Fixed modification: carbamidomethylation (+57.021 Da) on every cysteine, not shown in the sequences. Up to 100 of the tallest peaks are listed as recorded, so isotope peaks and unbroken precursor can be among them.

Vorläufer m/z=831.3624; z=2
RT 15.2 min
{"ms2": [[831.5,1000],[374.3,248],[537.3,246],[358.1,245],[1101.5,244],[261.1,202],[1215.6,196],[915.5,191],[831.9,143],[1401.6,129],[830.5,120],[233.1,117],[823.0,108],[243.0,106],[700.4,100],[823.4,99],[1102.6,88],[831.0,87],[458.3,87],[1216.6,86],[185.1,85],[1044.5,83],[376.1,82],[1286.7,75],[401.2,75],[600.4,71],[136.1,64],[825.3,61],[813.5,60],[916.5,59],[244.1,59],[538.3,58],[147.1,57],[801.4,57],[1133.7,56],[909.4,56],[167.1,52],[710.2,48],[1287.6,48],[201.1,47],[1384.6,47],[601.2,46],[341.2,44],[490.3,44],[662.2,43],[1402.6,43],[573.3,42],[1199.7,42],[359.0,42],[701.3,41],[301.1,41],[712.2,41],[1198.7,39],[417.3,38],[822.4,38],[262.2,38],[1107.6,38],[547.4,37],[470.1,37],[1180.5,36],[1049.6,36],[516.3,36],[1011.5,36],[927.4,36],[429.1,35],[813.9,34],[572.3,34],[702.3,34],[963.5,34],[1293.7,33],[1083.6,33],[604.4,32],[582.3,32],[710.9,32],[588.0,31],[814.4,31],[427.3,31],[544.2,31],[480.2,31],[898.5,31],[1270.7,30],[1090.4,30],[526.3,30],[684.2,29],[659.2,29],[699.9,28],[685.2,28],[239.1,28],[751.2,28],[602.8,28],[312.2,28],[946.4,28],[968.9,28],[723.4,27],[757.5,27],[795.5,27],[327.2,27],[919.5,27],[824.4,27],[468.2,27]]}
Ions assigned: 147.1: y1+ +K | 374.3: y3+ +LN | 537.3: y4+ +Y | 700.4: y5+ +Y | 801.4: y6+ +T | 915.5: y7+ +N | 458.3: y7++ | 1044.5: y8+ +E | 1101.5: y9+ +G | 1215.6: y10+ +N | 1286.7: y11+ +A | 1401.6: y12+ +D | 376.1: b3+ +EMD | 358.1: b3-H2O+ | 429.1: b4-H2O+ | 544.2: b5-NH3+ | 233.1: a2+ | 261.1: b2+ or y2+ | 822.4: p-H2O++ | 136.1: imm. Y | 359.0: b3-H2O+ isotope | 538.3: y4+ isotope | 701.3: y5+ isotope | 916.5: y7+ isotope | 1102.6: y9+ isotope | 1216.6: y10+ isotope | 1287.6: y11+ isotope | 1402.6: y12+ isotope
Shortlist:
#1 EMDANGENTYYLNK	secure
Monoisotopic mass: 1660.7039 Da
Precursor mass error: +3.8 ppm
Share of listed intensity explained: 42%

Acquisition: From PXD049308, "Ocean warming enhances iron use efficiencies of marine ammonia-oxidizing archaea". The sample was sourced from Nitrosopumilus maritimus SCM1. Protease for the digest: trypsin. Instrument: Orbitrap Fusion. Fragments were measured at unit resolution, so match them within 0.5 m/z.